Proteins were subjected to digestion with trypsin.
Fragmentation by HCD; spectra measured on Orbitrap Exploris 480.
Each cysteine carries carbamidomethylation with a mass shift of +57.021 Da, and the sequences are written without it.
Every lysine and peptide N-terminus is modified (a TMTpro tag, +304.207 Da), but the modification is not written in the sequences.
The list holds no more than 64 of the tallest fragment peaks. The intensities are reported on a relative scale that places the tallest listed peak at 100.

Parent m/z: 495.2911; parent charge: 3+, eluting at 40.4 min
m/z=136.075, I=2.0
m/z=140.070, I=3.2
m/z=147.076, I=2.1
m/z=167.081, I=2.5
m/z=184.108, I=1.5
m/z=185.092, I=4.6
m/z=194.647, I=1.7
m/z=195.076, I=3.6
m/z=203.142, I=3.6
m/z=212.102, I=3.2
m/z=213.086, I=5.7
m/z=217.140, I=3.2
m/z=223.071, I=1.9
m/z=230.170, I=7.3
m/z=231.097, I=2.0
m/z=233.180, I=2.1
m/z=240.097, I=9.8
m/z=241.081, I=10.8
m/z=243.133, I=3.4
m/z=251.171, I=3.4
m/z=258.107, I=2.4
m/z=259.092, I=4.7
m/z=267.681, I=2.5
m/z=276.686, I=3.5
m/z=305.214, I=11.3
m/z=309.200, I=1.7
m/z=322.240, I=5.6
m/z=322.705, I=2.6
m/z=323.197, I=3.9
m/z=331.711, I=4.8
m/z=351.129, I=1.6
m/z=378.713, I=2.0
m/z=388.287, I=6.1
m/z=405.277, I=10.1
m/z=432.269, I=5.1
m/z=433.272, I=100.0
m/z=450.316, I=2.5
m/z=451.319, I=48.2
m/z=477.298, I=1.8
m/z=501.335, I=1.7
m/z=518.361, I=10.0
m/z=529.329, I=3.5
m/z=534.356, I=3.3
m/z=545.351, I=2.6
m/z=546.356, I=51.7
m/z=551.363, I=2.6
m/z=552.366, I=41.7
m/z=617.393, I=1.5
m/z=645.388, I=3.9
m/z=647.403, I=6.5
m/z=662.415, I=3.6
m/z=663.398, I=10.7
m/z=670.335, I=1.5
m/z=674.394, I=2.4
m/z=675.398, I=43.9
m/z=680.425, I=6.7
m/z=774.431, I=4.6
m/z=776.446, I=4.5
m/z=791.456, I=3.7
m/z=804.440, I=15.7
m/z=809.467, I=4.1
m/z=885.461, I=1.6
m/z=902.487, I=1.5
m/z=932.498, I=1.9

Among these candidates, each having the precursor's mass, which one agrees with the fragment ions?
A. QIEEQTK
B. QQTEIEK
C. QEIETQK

Candidate A, QIEEQTK. Matched b and y ions: 10 for A, 2 for B and 6 for C.

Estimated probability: 99%
Fragment assignments:
231.10	internal EE-CO
240.10	internal EQ-H2O
241.08	internal EE-H2O
243.13	internal IE
258.11	internal EQ
259.09	internal EE
267.68	y2-H2O++
276.69	y2++
305.21	tag ion
331.71	y3-H2O++
405.28	a1
433.27	b1
451.32	y1
518.36	a2
529.33	b2-NH3
534.36	y2-H2O
546.36	b2
552.37	y2
647.40	a3
662.42	y3-H2O
663.40	y3-NH3
675.40	b3
680.43	y3
776.45	a4
791.46	y4-H2O
804.44	b4
809.47	y4
932.50	b5